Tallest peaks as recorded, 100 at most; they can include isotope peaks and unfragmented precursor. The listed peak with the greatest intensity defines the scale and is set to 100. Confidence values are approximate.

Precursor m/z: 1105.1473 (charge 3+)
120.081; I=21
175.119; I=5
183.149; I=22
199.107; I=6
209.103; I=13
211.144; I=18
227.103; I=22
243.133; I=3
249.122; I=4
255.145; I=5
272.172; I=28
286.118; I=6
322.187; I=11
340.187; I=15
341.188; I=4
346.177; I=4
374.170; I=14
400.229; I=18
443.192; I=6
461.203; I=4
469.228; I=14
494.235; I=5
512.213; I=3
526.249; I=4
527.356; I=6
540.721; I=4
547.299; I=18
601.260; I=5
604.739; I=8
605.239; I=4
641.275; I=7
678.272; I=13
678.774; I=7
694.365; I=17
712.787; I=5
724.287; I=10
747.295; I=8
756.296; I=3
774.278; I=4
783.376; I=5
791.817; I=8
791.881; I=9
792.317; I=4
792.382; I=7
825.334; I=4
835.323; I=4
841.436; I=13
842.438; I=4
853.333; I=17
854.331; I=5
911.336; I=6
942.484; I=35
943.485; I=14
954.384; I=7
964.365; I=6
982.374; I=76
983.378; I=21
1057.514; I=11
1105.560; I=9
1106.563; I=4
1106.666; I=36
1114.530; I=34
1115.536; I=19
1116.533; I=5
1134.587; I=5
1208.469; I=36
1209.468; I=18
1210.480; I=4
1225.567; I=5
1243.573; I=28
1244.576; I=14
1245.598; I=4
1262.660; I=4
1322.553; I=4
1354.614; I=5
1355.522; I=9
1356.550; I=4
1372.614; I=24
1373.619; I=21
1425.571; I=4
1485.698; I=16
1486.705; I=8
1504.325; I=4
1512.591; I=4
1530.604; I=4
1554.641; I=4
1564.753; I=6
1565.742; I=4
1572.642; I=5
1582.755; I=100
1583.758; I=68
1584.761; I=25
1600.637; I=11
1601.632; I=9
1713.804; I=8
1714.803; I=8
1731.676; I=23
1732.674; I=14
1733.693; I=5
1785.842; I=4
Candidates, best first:
  AHLGDDDEEPEFSSAMPLEEGDTFFFQPR, 0.99
Modified residues: none | Monoisotopic mass: 3312.4194 Da | Backbone bonds with an ion: 22 of 28 | Species: Homo sapiens | Precursor neutral mass: 3312.420 Da | Stretches of unproven order: A1-H2, G4-D5, P10-E11, S13-A15
Fragment annotation:
1582.76: y13
982.37: b9
1583.76: y13 iso1
1208.47: b11
942.48: y7
1114.53: y9
1243.57: y10
272.17: y2
1584.76: y13 iso2
1372.61: y11
1731.68: b16
183.15: PL-CO internal
227.10: EP internal
983.38: b9 iso1
1373.62: y11 iso1
120.08: Imm-F
1115.54: y9 iso1
211.14: PL internal
400.23: y3
1209.47: b11 iso1
547.30: y4
694.37: y5
853.33: b8
1485.70: y12
340.19: PLE internal
1732.67: b16 iso1
469.23: PLEE internal
943.49: y7 iso1
374.17: PEF internal
1244.58: y10 iso1
678.27: b12²⁺
841.44: y6
209.10: b2
1057.51: y8
1600.64: b15
322.19: b3
724.29: b7
791.88: y13²⁺
1601.63: b15 iso1
1713.80: y14
1486.71: y12 iso1
791.82: b15-H2O²⁺
1714.80: y14 iso1
604.74: b11²⁺
792.38: y13²⁺ iso1
954.38: a9
641.28: PLEEGD internal
678.77: b12²⁺ iso1
199.11: EP-CO internal
1564.75: y13-H2O
964.37: b9-H2O
1225.57: y10-H2O
255.15: y2-NH3
854.33: b8 iso1
175.12: y1
1572.64: a15
1354.61: y11-H2O
1116.53: y9 iso2
712.79: b13-H2O²⁺
494.24: b5
605.24: b11²⁺ iso1
1210.48: b11 iso2
792.32: b15-H2O²⁺ iso1
461.20: PEFS internal
835.32: b8-H2O
526.25: PLEEG internal
842.44: y6 iso1
825.33: a8
341.19: PLE internal iso1
249.12: TF internal
243.13: LE internal
756.30: b14-H2O²⁺

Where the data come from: This sample is of Homo sapiens origin. Experimental condition: clinical group: histologically normal; time: adult; material: CD4+ T cells; extract: basic reversed-phase peptide fractionation; method: basic reversed-phase fractionation, LTQ Orbitrap Elite; fraction: 05. Precursors were fragmented using HCD.